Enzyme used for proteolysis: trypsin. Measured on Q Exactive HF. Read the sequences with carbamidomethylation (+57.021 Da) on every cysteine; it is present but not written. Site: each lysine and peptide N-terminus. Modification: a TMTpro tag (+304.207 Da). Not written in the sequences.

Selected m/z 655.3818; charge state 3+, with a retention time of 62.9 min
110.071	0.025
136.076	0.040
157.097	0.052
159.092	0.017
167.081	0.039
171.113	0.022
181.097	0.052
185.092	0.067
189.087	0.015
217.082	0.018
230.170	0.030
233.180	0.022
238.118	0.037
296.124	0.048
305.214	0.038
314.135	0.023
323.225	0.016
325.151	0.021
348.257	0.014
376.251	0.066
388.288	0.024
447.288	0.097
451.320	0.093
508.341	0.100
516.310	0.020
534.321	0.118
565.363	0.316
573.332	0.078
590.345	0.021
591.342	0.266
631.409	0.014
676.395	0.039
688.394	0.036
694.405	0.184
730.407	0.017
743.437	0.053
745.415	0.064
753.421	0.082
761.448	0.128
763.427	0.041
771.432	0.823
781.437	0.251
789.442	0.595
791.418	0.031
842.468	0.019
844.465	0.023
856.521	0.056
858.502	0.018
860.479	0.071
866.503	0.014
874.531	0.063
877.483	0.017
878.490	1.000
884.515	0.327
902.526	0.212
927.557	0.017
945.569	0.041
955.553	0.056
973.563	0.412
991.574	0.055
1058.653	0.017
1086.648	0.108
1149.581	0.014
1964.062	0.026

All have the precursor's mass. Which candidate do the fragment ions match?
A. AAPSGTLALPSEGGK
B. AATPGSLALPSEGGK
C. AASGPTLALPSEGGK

C fits best.

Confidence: firm
Fragment matches: 878.490 y6; 771.432 b6-H2O; 789.442 b6; 973.563 b8; 884.515 b7-H2O; 565.363 y3; 591.342 b4; 781.437 y5; 902.526 b7; 694.405 y4; 761.448 a6; 534.321 b3; 1086.648 b9; 508.341 y2; 447.288 b2; 451.320 y1; 573.332 b4-H2O; 860.479 y6-H2O; 185.092 int. PS; 376.251 b1; 874.531 a7; 955.553 b8-H2O; 991.574 y7; 157.097 int. PS-CO; 296.124 int. PSE-H2O; 945.569 a8; 763.427 y5-H2O; 167.081 int. PS-H2O; 676.395 y4-H2O; 305.214 whole tag; 688.394 b5; 314.135 int. PSE; 516.310 b3-H2O; 217.082 int. SE; 1058.653 a9; 189.087 int. SE-CO; 348.257 a1